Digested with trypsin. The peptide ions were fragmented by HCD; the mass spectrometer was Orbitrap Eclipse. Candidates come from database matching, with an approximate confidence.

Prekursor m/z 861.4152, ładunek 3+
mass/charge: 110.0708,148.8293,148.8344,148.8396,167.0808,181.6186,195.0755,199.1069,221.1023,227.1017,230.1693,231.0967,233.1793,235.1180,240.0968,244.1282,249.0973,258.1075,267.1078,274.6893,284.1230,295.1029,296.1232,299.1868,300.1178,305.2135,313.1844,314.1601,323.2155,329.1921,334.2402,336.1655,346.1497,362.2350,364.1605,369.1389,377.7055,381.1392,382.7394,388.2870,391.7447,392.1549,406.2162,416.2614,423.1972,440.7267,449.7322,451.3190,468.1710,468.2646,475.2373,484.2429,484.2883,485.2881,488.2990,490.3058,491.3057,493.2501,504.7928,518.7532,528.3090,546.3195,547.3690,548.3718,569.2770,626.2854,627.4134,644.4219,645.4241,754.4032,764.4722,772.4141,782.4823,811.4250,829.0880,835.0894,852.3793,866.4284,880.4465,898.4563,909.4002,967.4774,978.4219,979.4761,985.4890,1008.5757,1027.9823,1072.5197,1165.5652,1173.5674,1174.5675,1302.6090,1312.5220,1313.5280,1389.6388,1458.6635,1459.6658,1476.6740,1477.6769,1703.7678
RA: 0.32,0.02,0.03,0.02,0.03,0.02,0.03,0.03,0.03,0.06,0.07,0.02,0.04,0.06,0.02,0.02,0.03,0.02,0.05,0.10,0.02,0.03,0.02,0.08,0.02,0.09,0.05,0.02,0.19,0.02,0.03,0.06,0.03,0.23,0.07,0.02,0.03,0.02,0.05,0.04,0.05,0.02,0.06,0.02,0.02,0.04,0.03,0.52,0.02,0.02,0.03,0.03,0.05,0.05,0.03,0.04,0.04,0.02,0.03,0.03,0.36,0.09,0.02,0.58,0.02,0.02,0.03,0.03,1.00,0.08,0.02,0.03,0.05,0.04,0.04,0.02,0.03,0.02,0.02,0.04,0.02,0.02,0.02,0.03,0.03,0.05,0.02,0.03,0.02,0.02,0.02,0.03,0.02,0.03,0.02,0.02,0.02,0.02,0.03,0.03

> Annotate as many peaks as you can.
451.3190 y1, 548.3718 y2, 274.6893 y2++, 645.4241 y3, 323.2155 y3++, 782.4823 y4, 391.7447 y4++, 1008.5757 y6, 504.7928 y6++, 362.2350 b1, 626.2854 b3, 852.3793 b5, 909.4002 b6, 627.4134 y3-H2O, 764.4722 y4-H2O, 528.3090 b3-H3PO4, 754.4032 b5-H3PO4, 811.4250 b6-H3PO4, 898.4563 b7-H3PO4, 978.4219 b7-H2O, 985.4890 b8-H3PO4, 1072.5197 b9-H3PO4, 1173.5674 b10-H3PO4, 1302.6090 b11-H3PO4, 1389.6388 b12-H3PO4, 1476.6740 b13-H3PO4, 334.2402 a1, 199.1069 int PE-CO, 227.1017 int PE, 231.0967 int TE, 235.1180 int HP, 249.0973 int EH-H2O, 267.1078 int EH, 284.1230 int PEG, 346.1497 int PEH-H2O, 364.1605 int PEH, 110.0708 imm. H, 305.2135 tag ion, 1174.5675 b10-H3PO4 iso1, 1477.6769 b13-H3PO4 iso1

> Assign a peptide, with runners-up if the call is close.
1. [TMTpro]-GPS[Phospho]PEGSSSTESSPEHPPK[TMTpro]	confident, 99%

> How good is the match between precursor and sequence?
Using the theoretical m/z of 861.4138, one obtains an error of +1.7 ppm.

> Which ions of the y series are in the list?
y1, y2, y3, y4 and y6.

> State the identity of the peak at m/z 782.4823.
m/z 782.4823 is y4: the last 4 residues (HPPK), charge 1+.